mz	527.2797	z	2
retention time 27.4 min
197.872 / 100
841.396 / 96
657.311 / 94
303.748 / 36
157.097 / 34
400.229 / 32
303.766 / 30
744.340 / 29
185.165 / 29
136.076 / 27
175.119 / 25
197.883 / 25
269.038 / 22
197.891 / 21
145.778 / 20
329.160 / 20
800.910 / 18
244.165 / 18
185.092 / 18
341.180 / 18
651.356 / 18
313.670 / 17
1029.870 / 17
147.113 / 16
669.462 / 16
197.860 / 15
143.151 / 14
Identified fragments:
  175.119 y1 +R
  400.229 y3 +PQ
  657.311 y5 +PC(cam)
  329.160 y5²⁺
  744.340 y6 +S
  841.396 y7 +P
  185.165 a2
Suggested sequence: LVPSPC(cam)PQR
Match confidence: firm, 99%
Modified residues: carbamidomethylation on C6
Error: +1.1 ppm
Explained intensity: 39%
Protein: Thrombomodulin (THBD, F6PNE7)
Protein positions: 329-337
Stretches of unproven order: L1-V2, P5-C6, P7-Q8

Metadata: Species of origin: Equus caballus. Label-free proteomics of horse cheek tooth dental pulp to characterise protein changes with ageing and dental disease. Teeth came from mature adult, old healthy and diseased (apical infection) horses, with old healthy teeth as age-matched controls for disease. Sample conditions: material: dental pulp of cheek tooth; extract: guanidine hydrochloride extract. Enzyme used for proteolysis: trypsin. Instrument | Q Exactive HF.